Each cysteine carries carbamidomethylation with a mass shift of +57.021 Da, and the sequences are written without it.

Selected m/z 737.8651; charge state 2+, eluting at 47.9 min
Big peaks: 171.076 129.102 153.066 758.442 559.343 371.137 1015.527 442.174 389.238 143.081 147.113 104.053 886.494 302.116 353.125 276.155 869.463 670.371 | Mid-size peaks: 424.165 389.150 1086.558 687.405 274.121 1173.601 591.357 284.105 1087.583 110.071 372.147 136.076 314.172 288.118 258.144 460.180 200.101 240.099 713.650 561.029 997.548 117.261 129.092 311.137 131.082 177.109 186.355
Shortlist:
1) [+42.0106]-AGMSAEQAQGLLEK, probable, 90%
Chemical formula: C61H103N17O23S
Error: +1.6 ppm
Share of listed intensity explained: 84%
Bonds covered: 11 of 13
Taxon: Homo sapiens
Ion assignments:
immonium M 104.053
y1-H2O 129.102
a2 143.081
y1 147.113
b2-H2O 153.066
b2 171.076
int(QA) 200.101
y2-H2O 258.144
a3 274.121
y2 276.155
b3-H2O 284.105
int(SAE) 288.118
b3 302.116
b4-H2O 371.137
b4 389.150
y3 389.238
b5-H2O 442.174
b5 460.180
y5 559.343
y6-NH3 670.371
y6 687.405
y7 758.442
y8-NH3 869.463
y8 886.494
y9-H2O 997.548
y9 1015.527
y10 1086.558
y11 1173.601

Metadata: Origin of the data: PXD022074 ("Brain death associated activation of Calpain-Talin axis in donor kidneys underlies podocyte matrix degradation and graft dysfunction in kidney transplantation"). The biological source of the sample is Homo sapiens. Recorded for this sample: run type: fraction series; material: kidney cortex biopsy, pooled; fraction: gel slice 19. The enzyme used for digestion was trypsin. For these measurements the instrument was Q Exactive HF.